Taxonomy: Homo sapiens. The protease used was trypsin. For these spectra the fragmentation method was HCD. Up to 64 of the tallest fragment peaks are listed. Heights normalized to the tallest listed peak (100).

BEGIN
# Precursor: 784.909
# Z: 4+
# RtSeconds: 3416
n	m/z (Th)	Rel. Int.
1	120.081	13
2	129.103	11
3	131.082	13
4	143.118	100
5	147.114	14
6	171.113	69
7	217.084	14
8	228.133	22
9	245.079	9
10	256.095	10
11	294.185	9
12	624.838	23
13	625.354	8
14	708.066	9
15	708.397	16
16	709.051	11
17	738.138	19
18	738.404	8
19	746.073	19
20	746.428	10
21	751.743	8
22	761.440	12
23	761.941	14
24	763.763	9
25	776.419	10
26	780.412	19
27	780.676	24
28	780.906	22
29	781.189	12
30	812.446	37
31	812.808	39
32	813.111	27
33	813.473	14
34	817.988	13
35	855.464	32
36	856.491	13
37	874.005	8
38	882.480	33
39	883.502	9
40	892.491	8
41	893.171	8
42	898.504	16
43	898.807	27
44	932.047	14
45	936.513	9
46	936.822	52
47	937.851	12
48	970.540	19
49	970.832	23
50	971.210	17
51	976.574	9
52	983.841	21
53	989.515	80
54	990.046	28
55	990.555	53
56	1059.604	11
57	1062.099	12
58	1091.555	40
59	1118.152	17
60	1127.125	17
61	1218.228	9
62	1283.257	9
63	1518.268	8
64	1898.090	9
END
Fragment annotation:
y1 147.114
y2 294.185
y11^2 624.838
y22^3 812.446
y23^3 855.464
y25^3 936.822
y27^3 989.515
b2 171.113
b3 228.133
y1-H2O 129.103
a2 143.118
parent-H2O^4 780.412
imm. F 120.081
Peptide: GLGTDEESILTLLTSRSN(deam)AQRQEISAAFK [60%] / GLGTDEESILTLLTSRSNAQRQEISAAFK at M+1 [20%]
Protein match: Annexin A5 (ANXA5, P08758); Protein positions: 30-58; Species: Homo sapiens; Observed mass: 3135.607 Da